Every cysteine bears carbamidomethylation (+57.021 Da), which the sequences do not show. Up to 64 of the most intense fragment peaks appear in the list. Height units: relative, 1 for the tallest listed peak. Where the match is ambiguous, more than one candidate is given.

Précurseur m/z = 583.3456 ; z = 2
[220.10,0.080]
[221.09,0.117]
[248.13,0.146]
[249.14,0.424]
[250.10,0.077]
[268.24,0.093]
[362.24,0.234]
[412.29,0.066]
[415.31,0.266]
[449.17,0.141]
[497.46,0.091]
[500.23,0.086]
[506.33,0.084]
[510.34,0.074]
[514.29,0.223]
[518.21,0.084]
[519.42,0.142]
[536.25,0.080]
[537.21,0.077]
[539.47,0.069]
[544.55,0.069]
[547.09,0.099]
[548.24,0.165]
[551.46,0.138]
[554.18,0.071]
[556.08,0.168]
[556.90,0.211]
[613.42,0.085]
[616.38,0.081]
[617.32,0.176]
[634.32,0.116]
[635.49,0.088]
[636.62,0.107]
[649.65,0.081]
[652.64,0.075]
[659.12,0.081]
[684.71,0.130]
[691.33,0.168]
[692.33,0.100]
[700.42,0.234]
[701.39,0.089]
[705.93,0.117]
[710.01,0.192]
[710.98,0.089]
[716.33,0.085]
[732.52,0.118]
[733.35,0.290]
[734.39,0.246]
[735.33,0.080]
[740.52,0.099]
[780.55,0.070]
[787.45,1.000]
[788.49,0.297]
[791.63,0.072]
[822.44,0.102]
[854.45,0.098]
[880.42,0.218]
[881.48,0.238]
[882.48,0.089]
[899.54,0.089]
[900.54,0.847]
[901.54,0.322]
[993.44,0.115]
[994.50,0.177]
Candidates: {"QHLSSVVFIK(+8)": "very strong"}
PTMs: a heavy SILAC label on K10 | Error: +1.7 ppm | Explained intensity: 57% | Cleavages seen: 8 of 9 | Source protein: Eukaryotic translation elongation factor 1 epsilon-1 (EEF1E1, O43324) | Position in protein: 157-166 | Species: Homo sapiens | Neutral mass: 1164.677 Da
Annotated peaks:
[220.10,0.080] (unassigned)
[221.09,0.117] (unassigned)
[248.13,0.146] (b2-H2O)
[249.14,0.424] (b2-NH3)
[250.10,0.077] (unassigned)
[268.24,0.093] (y2)
[362.24,0.234] (b3-NH3)
[412.29,0.066] (unassigned)
[415.31,0.266] (y3)
[449.17,0.141] (b4-NH3)
[497.46,0.091] (unassigned)
[500.23,0.086] (unassigned)
[506.33,0.084] (unassigned)
[510.34,0.074] (y9-H2O 2+)
[514.29,0.223] (y4)
[518.21,0.084] (unassigned)
[519.42,0.142] (y9 2+)
[536.25,0.080] (b5-NH3)
[537.21,0.077] (unassigned)
[539.47,0.069] (unassigned)
[544.55,0.069] (unassigned)
[547.09,0.099] (unassigned)
[548.24,0.165] (unassigned)
[551.46,0.138] (unassigned)
[554.18,0.071] (unassigned)
[556.08,0.168] (unassigned)
[556.90,0.211] (unassigned)
[613.42,0.085] (y5)
[616.38,0.081] (unassigned)
[617.32,0.176] (unassigned)
[634.32,0.116] (b6-H2O)
[635.49,0.088] (unassigned)
[636.62,0.107] (unassigned)
[649.65,0.081] (unassigned)
[652.64,0.075] (unassigned)
[659.12,0.081] (unassigned)
[684.71,0.130] (unassigned)
[691.33,0.168] (unassigned)
[692.33,0.100] (unassigned)
[700.42,0.234] (y6)
[701.39,0.089] (y6 iso1)
[705.93,0.117] (unassigned)
[710.01,0.192] (unassigned)
[710.98,0.089] (unassigned)
[716.33,0.085] (unassigned)
[732.52,0.118] (unassigned)
[733.35,0.290] (b7-H2O)
[734.39,0.246] (unassigned)
[735.33,0.080] (unassigned)
[740.52,0.099] (unassigned)
[780.55,0.070] (unassigned)
[787.45,1.000] (y7)
[788.49,0.297] (y7 iso1)
[791.63,0.072] (unassigned)
[822.44,0.102] (unassigned)
[854.45,0.098] (unassigned)
[880.42,0.218] (b8-H2O)
[881.48,0.238] (b8-NH3)
[882.48,0.089] (unassigned)
[899.54,0.089] (unassigned)
[900.54,0.847] (y8)
[901.54,0.322] (y8 iso1)
[993.44,0.115] (b9-H2O)
[994.50,0.177] (b9-NH3)

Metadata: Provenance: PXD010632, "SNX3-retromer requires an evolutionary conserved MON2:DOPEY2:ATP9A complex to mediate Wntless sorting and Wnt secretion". Origin (species): Homo sapiens. The sample: strain: RPE-1; material: cell lysate; extract: GFP nanotrap immunoprecipitation; silac channels: GFP (light), GFP-SNX3 (medium), GFP-SNX12 (heavy). Proteolysis: trypsin. Acquisition details: instrument LTQ Orbitrap Velos, fragmentation CID. Fragment m/z values are accurate only to about 0.5.